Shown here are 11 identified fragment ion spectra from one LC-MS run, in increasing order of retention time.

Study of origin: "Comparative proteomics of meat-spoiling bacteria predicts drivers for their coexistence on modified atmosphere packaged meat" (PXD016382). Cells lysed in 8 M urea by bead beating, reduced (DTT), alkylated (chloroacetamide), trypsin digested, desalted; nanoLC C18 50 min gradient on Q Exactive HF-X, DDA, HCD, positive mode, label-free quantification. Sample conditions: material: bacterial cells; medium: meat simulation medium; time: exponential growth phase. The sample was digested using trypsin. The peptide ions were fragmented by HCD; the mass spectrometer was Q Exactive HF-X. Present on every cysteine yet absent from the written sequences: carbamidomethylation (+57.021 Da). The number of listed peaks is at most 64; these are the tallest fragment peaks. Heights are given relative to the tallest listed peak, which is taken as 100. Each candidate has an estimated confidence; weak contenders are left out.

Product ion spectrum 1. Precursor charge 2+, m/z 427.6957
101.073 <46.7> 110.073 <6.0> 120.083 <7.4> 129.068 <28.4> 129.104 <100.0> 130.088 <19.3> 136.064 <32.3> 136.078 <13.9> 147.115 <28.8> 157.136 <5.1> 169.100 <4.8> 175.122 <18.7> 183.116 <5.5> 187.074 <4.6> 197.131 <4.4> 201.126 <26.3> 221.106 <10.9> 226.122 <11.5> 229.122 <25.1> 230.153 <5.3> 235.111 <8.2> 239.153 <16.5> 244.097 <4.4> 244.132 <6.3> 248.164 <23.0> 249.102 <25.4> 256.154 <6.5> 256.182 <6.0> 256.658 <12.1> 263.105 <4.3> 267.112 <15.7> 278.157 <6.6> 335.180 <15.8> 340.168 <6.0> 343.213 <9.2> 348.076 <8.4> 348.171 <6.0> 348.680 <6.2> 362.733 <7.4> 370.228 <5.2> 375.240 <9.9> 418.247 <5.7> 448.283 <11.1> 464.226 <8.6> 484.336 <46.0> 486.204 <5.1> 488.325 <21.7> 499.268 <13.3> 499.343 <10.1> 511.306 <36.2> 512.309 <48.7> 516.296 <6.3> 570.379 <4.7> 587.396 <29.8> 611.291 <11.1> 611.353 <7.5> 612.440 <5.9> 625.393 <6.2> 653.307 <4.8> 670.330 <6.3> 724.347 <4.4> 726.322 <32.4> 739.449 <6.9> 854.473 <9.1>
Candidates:
* GADFEGMK | 0.99
Labelled peaks:
129.104 y1-H2O
101.073 a2
726.322 y6
147.115 y1
129.068 b2
130.088 y1-NH3
335.180 y3
611.291 y5
464.226 y4
120.083 imm. F
278.157 y2
244.097 b3
Apparently also in the isolation window: VRQDNGALDKYSITK/4 at m/z 427.74, with y2 248.164, b2 256.182, y4 448.283, b4 499.268, y5 611.353, y6 739.449, y7 854.473

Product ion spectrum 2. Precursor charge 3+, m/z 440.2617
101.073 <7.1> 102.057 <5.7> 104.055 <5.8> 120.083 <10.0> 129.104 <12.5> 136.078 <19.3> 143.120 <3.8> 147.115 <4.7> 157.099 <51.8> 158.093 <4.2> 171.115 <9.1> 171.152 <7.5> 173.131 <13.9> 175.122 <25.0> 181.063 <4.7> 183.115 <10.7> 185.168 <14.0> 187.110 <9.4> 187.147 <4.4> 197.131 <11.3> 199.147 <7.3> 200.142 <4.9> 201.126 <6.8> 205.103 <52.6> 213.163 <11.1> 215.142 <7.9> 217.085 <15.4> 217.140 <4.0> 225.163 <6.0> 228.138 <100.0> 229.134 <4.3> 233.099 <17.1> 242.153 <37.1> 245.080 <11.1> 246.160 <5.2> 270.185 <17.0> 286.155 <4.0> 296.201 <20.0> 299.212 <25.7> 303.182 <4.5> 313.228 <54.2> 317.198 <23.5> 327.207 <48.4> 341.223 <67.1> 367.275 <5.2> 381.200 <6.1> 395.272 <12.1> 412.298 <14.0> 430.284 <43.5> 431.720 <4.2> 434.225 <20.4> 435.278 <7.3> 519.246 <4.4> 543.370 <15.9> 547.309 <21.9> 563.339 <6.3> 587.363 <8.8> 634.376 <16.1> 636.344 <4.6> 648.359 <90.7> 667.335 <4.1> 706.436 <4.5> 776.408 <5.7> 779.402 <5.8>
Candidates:
* LKNQEYILAAR | 0.90
Labelled peaks:
430.284 y4
175.122 y1
317.198 y3
136.078 imm. Y
543.370 y5
101.073 imm. Q
225.163 b2-NH3
102.057 imm. E
776.408 b6
246.160 y2
706.436 y6
229.134 y2-NH3
158.093 y1-NH3
Apparently also in the isolation window: TMTLMQR/2 at m/z 440.73, with b2 233.099, y2 303.182, y3 434.225, y4 547.309, y5 648.359, y6 779.402

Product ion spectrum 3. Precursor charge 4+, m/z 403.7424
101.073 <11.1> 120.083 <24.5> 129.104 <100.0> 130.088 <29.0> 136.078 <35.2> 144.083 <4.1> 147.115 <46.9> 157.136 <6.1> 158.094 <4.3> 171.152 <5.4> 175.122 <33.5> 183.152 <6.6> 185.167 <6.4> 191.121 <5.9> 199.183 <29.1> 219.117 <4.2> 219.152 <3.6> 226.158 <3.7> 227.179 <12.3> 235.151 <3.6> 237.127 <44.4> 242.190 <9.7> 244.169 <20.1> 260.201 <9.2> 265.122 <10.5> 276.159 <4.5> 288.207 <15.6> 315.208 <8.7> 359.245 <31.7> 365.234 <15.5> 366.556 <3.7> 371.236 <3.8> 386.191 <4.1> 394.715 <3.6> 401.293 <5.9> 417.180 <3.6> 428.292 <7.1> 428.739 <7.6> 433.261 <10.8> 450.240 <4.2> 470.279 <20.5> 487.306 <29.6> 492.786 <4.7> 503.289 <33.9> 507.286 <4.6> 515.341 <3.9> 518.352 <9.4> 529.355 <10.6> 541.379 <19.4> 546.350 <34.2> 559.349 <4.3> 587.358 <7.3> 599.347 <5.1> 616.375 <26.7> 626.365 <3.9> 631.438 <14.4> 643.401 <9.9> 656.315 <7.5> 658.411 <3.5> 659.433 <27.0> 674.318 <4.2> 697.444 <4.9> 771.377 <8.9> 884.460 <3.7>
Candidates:
* IKPGFDKEPIQAIR | 0.90
Labelled peaks:
175.122 y1
359.245 y3
487.306 y4
120.083 imm. F
470.279 y4-NH3
288.207 y2
101.073 imm. Q
242.190 b2
697.444 y6
158.094 y1-NH3

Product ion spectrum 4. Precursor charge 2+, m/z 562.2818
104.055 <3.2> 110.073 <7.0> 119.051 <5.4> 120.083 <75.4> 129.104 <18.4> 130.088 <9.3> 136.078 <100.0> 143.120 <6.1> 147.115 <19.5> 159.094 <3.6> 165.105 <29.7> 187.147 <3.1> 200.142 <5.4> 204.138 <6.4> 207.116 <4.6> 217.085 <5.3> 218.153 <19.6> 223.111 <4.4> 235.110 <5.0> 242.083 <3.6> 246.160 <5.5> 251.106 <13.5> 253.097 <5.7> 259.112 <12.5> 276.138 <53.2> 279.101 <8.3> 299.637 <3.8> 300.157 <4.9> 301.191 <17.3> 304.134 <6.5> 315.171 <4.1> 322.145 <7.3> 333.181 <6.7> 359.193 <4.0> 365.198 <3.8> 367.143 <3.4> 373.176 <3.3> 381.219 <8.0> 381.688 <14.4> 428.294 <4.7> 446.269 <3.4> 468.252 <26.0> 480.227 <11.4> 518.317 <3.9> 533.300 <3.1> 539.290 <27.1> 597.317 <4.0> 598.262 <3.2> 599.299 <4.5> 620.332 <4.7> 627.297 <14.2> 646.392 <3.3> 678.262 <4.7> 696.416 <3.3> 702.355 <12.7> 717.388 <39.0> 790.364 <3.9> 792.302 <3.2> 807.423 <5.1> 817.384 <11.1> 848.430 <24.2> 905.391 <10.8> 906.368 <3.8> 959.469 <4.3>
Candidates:
* FQMPSSIEGK | 0.90
Labelled peaks:
120.083 imm. F
276.138 b2
717.388 y7
848.430 y8
147.115 y1
129.104 y1-H2O
259.112 b2-NH3
130.088 y1-NH3
333.181 y3
204.138 y2
300.157 internal IEG
620.332 y6
959.469 y9-NH3
315.171 y3-H2O
446.269 y4
104.055 imm. M
533.300 y5

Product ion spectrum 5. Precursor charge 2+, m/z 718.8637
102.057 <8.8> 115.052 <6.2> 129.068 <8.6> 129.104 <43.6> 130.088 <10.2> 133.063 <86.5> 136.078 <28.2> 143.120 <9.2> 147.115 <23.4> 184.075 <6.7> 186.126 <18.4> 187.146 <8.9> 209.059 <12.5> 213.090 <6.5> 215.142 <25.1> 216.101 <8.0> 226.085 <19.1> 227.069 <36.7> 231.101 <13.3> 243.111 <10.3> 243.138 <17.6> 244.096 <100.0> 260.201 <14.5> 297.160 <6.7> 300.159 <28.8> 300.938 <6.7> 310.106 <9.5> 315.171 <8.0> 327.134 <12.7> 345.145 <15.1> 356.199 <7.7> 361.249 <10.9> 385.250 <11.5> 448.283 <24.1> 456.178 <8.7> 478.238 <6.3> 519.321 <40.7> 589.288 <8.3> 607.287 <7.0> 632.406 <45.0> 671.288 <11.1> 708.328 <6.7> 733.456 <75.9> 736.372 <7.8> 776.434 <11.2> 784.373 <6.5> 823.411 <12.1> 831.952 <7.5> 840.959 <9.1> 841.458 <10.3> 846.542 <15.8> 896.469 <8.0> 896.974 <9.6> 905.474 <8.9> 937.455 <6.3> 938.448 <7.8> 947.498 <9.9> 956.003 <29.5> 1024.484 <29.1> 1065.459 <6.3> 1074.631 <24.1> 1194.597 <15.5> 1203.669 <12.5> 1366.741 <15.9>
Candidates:
* LEGISNSFEGVER | 0.90
Labelled peaks:
1024.484 y9
300.159 b3
215.142 a2
243.138 b2
1194.597 y11
823.411 y7
102.057 imm. E
589.288 y11-NH3++
736.372 y6
937.455 y8

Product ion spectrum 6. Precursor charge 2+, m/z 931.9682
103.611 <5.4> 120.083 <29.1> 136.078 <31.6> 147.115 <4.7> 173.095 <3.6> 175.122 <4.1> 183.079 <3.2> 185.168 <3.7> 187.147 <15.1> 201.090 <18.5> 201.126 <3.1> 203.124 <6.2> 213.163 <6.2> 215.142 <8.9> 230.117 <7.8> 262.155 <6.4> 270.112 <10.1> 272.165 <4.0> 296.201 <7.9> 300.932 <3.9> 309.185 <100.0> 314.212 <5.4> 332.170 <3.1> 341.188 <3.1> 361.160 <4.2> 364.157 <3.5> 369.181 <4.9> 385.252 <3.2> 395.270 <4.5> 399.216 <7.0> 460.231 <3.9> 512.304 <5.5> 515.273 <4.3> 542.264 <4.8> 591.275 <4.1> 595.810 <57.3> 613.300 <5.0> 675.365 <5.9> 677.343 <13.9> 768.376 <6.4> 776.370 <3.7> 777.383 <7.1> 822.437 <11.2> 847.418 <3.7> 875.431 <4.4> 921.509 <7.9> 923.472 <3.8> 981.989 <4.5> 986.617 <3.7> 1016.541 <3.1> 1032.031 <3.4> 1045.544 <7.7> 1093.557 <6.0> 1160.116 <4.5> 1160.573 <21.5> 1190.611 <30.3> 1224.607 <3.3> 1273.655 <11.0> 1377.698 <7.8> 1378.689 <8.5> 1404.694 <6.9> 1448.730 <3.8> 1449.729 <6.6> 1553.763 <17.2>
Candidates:
* MVTQMLNGIVYAHEEK | 0.90
Labelled peaks:
136.078 imm. Y
1045.544 y9
203.124 a2
613.300 y5
542.264 y4
147.115 y1
875.431 y7
591.275 b5
460.231 b4
923.472 precursor-NH3++
776.370 y6
332.170 b3

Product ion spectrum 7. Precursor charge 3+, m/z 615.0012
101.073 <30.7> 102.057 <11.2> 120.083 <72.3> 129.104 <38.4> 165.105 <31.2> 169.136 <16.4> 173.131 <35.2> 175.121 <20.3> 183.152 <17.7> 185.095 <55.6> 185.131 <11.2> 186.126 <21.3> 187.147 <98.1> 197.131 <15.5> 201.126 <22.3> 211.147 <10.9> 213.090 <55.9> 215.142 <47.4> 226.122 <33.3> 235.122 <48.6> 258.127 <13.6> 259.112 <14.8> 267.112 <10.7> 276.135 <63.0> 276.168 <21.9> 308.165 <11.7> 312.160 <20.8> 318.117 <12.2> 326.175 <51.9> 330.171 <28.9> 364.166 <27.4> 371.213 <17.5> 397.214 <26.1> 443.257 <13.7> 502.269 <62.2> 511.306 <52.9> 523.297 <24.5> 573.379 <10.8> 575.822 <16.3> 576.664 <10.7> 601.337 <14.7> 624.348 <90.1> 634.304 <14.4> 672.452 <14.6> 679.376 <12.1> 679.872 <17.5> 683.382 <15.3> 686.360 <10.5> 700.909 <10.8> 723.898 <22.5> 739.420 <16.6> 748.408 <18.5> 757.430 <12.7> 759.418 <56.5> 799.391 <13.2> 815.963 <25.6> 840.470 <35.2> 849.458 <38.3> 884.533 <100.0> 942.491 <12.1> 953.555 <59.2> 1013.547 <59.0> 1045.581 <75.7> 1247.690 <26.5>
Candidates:
* DPLAAQPHEPDVTALIR | 0.99
Labelled peaks:
884.533 y8
624.348 y11++
759.418 y14++
213.090 b2
185.095 a2
326.175 b3
101.073 imm. Q
364.166 internal PHE
1247.690 y11
397.214 b4
815.963 y15++
723.898 y13++
312.160 internal PDV
175.121 y1
679.872 y12-NH3++
575.822 y10++
672.452 y6
679.376 y12-H2O++
308.165 b3-H2O
102.057 imm. E
573.379 y5
576.664 y16+++

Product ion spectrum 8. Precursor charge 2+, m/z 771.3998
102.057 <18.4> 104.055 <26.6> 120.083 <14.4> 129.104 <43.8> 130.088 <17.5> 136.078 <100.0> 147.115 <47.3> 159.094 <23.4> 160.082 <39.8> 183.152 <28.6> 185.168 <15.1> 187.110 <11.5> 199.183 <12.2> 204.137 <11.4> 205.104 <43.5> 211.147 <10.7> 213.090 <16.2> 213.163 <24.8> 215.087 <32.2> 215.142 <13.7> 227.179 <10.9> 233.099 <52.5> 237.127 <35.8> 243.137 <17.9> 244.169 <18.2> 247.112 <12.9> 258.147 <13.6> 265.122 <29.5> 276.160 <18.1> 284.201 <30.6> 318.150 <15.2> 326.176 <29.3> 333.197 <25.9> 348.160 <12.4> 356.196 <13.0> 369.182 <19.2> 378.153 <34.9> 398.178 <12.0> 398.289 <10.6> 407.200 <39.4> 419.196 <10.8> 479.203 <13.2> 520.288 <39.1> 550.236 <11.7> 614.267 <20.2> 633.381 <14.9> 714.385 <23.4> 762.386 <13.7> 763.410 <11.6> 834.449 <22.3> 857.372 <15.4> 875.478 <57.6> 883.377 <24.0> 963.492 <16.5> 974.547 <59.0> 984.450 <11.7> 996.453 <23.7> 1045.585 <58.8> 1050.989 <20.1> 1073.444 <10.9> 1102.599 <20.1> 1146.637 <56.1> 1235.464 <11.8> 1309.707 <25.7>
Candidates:
* MTYTAVNQILMEK | 0.99
Labelled peaks:
136.078 imm. Y
974.547 y8
1045.585 y9
875.478 y7
1146.637 y10
233.099 b2
147.115 y1
129.104 y1-H2O
205.104 a2
407.200 y3
520.288 y4
237.127 internal TY-CO
378.153 b3-H2O
215.087 b2-H2O
265.122 internal TY
104.055 imm. M
1309.707 y11
102.057 imm. E
276.160 y2
130.088 y1-NH3
258.147 y2-H2O
479.203 b4-H2O
356.196 internal NQI
247.112 internal TY-H2O
199.183 internal IL-CO
550.236 b5-H2O
227.179 internal IL
Apparently also in the isolation window: VDGMFHCGDSELEATDTIWK/3 at m/z 771.02, with y2 333.197, y6 763.410, y7 834.449, y8 963.492, b11 1235.464

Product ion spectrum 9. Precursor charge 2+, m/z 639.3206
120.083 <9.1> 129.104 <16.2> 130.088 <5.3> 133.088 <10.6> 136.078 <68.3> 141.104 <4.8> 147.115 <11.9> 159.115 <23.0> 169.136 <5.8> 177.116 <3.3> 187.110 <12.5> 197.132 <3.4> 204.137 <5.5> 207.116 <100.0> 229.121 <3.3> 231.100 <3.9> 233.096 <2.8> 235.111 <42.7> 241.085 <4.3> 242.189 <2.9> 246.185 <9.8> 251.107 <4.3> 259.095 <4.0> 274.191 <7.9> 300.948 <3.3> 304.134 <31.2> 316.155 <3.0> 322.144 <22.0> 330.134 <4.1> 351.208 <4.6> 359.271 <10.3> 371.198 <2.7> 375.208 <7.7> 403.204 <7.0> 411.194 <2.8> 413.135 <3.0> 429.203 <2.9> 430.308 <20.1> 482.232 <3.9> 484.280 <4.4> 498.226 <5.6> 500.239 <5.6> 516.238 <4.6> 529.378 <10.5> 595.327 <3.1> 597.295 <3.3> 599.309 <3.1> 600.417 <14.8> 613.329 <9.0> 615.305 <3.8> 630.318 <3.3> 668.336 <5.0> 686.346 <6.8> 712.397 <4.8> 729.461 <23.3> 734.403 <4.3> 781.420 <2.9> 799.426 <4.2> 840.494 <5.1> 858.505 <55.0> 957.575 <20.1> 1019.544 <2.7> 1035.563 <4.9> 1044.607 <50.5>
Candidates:
* EEGDIFHVFGK | 0.90
Labelled peaks:
129.104 y1-H2O
187.110 y2-NH3
147.115 y1
120.083 imm. F
204.137 y2
130.088 y1-NH3
351.208 y3
241.085 b2-H2O
734.403 y6
259.095 b2
231.100 a2
630.318 precursor-H2O++
413.135 b4-H2O
1019.544 y9

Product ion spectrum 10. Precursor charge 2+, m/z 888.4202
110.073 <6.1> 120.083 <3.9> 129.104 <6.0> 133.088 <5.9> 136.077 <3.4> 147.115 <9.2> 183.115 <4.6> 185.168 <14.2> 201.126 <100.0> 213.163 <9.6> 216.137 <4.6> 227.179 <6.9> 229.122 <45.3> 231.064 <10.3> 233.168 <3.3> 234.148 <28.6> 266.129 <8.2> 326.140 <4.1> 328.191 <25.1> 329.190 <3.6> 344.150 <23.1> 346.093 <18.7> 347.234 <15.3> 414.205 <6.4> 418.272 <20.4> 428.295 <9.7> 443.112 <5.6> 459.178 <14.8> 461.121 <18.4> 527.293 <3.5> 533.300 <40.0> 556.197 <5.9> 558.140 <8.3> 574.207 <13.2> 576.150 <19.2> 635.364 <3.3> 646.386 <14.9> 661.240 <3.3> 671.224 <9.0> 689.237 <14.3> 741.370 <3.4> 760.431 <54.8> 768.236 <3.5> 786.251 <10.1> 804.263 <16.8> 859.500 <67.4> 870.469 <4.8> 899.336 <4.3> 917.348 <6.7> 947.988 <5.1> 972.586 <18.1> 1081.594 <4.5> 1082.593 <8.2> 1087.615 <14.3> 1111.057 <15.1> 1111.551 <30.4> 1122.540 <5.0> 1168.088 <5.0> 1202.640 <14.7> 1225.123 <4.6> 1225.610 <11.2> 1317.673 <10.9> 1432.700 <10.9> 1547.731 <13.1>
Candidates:
* DLDDDDDIVNIDALSK | 0.90
Labelled peaks:
201.126 a2
859.500 y8
760.431 y7
229.122 b2
533.300 y5
234.148 y2
328.191 internal DIV
344.150 b3
418.272 y4
346.093 internal DDD
461.121 internal DDDD
972.586 y9
804.263 b7
347.234 y3
646.386 y6
459.178 b4
1202.640 y11
1087.615 y10
689.237 b6
185.168 internal IV-CO
574.207 b5
1547.731 y14
1432.700 y13
1317.673 y12
231.064 internal DD
786.251 b7-H2O
213.163 internal IV
147.115 y1
671.224 b6-H2O
917.348 b8
414.205 internal NIDA
129.104 y1-H2O
556.197 b5-H2O
216.137 y2-H2O
899.336 b8-H2O
326.140 b3-H2O
661.240 a6

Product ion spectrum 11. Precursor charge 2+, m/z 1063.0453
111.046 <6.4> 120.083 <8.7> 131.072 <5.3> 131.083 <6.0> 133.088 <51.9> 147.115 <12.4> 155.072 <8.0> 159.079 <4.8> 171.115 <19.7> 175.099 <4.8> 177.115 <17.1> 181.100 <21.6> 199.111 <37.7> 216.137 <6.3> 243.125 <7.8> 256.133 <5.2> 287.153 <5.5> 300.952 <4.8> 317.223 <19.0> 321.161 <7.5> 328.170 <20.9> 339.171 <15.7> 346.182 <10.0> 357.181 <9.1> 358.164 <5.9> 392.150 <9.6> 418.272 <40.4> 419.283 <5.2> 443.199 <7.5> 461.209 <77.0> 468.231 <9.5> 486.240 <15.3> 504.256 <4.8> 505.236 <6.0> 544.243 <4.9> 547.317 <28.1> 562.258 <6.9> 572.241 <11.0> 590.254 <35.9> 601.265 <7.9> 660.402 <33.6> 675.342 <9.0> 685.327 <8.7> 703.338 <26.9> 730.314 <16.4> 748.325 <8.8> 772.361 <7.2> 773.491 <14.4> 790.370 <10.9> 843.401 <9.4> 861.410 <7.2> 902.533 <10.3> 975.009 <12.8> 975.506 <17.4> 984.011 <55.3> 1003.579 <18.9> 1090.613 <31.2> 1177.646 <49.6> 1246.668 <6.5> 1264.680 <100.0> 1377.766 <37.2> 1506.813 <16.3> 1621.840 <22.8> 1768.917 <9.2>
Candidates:
* SAPTFDELSSSTEILETGIK | 0.99
Labelled peaks:
1264.680 y12
461.209 internal PTFD
984.011 y18++
1177.646 y11
418.272 y4
199.111 internal PT
1377.766 y13
590.254 internal PTFDE
660.402 y6
1090.613 y10
547.317 y5
703.338 internal PTFDEL
1621.840 y15
181.100 internal PT-H2O
328.170 internal PTF-H2O
171.115 internal GI
317.223 y3
1003.579 y9
975.506 y18-NH3++
730.314 b7-H2O
1506.813 y14
339.171 b4-H2O
486.240 b5-H2O
773.491 y7
975.009 y18-H2O++
147.115 y1
902.533 y8
346.182 internal PTF
392.150 internal FDE
843.401 b8-H2O
1768.917 y16
357.181 b4
748.325 b7
120.083 imm. F
601.265 b6-H2O
861.410 b8
1246.668 y12-H2O
505.236 internal FDEL
131.083 a2
358.164 internal DEL
256.133 b3
159.079 b2
504.256 b5